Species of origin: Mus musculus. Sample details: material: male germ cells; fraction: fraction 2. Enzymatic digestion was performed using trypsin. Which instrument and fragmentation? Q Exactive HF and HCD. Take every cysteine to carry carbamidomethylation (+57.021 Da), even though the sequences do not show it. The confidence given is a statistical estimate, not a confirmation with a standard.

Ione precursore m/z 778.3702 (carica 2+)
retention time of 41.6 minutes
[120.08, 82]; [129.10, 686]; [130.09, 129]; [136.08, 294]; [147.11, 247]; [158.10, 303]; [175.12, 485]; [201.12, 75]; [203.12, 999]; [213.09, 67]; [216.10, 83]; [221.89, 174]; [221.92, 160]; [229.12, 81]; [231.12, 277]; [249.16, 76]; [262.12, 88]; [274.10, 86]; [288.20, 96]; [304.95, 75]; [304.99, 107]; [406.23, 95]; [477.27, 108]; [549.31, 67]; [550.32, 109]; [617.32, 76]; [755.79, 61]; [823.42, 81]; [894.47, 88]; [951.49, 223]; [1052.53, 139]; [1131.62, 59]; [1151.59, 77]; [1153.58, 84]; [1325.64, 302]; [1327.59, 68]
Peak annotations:
  147.11 y1
  406.23 y4
  477.27 y5
  823.42 y8
  894.47 y9
  951.49 y10
  1052.53 y11
  1153.58 y12
  1325.64 y14
  231.12 b2
  129.10 y1-H2O
  130.09 y1-NH3
  201.12 y2-NH3
  203.12 a2
  274.10 GDT internal
  120.08 imm(F)
Likeliest peptide: MVGDTTGAQAFASTAK
Est. probability: 0.99
Mods: none; Share of listed intensity explained: 59%; Bond coverage: 9 of 15; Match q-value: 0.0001; From protein: Interferon-induced transmembrane protein 1 (Ifitm1, Q9D103); Residues: 67-82; Taxon: Mus musculus; Precursor neutral mass: 1554.726 Da; Stretches of unproven order: M1-V2, G3-D4, Q9-F11, S13-A15